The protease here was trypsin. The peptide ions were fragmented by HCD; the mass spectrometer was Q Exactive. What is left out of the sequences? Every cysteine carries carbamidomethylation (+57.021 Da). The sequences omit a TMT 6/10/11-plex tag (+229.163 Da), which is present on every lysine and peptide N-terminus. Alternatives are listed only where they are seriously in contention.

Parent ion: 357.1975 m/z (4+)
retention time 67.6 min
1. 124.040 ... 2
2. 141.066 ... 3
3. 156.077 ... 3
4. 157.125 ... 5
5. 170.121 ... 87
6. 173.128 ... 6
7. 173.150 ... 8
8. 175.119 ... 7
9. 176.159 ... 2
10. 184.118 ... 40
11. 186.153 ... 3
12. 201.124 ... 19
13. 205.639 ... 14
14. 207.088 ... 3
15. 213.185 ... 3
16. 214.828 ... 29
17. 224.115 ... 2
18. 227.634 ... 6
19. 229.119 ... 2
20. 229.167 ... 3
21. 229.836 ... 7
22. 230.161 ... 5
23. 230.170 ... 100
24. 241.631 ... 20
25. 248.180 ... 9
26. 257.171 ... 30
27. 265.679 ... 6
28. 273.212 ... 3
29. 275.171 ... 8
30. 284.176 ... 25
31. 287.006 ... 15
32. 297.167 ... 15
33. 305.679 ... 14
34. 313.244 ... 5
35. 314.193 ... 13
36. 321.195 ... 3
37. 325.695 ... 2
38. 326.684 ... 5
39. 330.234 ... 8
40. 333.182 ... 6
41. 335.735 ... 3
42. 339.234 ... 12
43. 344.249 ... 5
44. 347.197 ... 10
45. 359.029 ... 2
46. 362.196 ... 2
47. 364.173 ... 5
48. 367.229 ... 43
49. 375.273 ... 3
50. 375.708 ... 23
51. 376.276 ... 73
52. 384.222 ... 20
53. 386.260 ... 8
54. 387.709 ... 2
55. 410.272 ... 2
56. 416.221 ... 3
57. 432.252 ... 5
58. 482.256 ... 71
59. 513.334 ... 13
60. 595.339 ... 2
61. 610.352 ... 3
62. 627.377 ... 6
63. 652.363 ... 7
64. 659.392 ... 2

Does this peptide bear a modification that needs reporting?
Yes, the peptide carries oxidation on M5.

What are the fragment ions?
mz,ion
376.276,y1 +K
513.334,y2 +H
257.171,y2^2
627.377,y3 +N
314.193,y3^2
387.709,y4^2 +M[Oxidation]
416.221,y5^2 +G
367.229,b1 +H
184.118,b1^2
482.256,b2 +D
241.631,b2^2
595.339,b3 +I
652.363,b4 +G
326.684,b4^2
610.352,y3-NH3
305.679,y3-NH3^2
384.222,y5-CH4SO^2
339.234,a1
201.124,int DI-CO
229.119,int DI
230.170,cleaved tag

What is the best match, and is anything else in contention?
HDIGM[Oxidation]NHK
Conf.: 99%

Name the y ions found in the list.
y1, y2, y3, y4 and y5.

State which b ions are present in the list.
b1, b2, b3 and b4.